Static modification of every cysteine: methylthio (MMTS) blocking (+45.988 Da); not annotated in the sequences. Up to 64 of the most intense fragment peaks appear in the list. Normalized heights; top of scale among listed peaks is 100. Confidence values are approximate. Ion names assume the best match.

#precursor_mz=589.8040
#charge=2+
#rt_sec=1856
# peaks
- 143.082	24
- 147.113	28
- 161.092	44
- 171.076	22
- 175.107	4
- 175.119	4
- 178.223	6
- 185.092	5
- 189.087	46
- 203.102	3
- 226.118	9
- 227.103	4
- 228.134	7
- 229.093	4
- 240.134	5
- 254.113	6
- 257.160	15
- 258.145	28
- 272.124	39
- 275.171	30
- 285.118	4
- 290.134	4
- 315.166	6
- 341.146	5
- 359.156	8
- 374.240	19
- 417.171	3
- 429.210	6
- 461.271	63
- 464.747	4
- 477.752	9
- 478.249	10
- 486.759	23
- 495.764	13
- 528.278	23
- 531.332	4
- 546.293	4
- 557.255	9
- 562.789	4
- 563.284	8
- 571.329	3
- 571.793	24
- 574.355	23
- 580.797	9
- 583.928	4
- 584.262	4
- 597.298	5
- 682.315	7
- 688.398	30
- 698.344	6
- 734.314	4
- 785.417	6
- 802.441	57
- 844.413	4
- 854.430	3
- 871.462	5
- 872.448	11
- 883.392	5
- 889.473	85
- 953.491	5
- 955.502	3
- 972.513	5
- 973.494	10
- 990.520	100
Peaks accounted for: 147.11 [y1]; 275.17 [y2]; 374.24 [y3]; 461.27 [y4]; 574.36 [y5]; 688.40 [y6]; 802.44 [y7]; 889.47 [y8]; 990.52 [y9]; 495.76 [y9(2+)]; 546.29 [y10(2+)]; 189.09 [b2]; 290.13 [b3]; 257.16 [y2-18]; 258.15 [y2-17]; 785.42 [y7-17]; 871.46 [y8-18]; 872.45 [y8-17]; 972.51 [y9-18]; 973.49 [y9-17]; 486.76 [y9-18(2+)]; 171.08 [b2-18]; 272.12 [b3-18]; 359.16 [b4-18]; 161.09 [a2]; 580.80 [precursor-18(2+)]; 175.11 [internal-TT-28]; 185.09 [internal-TT-18]; 203.10 [internal-TT]; 228.13 [internal-NL]; 229.09 [internal-NN]; 315.17 [internal-NLS]; 417.17 [internal-TSNN]; 429.21 [internal-SNNL]
Top candidate: STTSNNLSVQK
Match confidence: 0.99
Modified residues: none; Chemical formula: C47H83N15O20; Error: -0.4 ppm; Matched intensity: 78%; Taxon: Mus musculus; Order not fixed by the main ion series: none

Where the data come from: The sample was prepared from Mus musculus. Sample conditions: strain: TSGFP trophoblast stem cell line; material: trophoblast stem cells; genotype: Tbl1x-3xFlag overexpression; treatment: PD0325901; dose: 3 µM; extract: anti-FLAG co-immunoprecipitation of nuclear extract, on-bead digest; method: Orbitrap Fusion Lumos. Proteins were subjected to digestion with trypsin. Precursor fragmentation: HCD.